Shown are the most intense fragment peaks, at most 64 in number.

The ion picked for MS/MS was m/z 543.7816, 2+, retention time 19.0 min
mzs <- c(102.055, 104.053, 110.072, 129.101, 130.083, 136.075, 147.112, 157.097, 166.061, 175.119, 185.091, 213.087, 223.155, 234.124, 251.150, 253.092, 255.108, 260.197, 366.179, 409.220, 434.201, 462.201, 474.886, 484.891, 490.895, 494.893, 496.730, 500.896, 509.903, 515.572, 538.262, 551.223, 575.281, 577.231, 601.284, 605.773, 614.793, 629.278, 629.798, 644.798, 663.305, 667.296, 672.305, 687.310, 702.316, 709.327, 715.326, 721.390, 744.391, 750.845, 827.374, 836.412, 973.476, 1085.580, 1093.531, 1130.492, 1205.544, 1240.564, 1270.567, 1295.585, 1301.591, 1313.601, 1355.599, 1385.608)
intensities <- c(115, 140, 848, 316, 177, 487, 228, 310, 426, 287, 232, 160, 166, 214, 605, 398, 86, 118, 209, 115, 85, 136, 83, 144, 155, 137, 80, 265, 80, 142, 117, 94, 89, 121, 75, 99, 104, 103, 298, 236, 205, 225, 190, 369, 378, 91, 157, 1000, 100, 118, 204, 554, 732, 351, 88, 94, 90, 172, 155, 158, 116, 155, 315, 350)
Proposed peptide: IHDPSNYLK
Chance of being right: 99%
Modified residues: none
Explained intensity: 39%
Bonds covered: 5 of 8
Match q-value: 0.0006
Observed mass: 1085.549 Da
Annotated peaks:
  147.112 y1
  260.197 y2
  721.390 y6
  836.412 y7
  973.476 y8
  251.150 b2
  366.179 b3
  827.374 b7
  129.101 y1-H2O
  223.155 a2
  462.201 PSNY internal
  575.281 PSNYL internal
  110.072 imm(H)
  136.075 imm(Y)

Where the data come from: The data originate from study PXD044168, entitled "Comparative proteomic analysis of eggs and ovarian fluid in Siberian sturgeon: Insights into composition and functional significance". This one is from Acipenser baerii. Digest: trypsin. The instrument used was Orbitrap Exploris 480.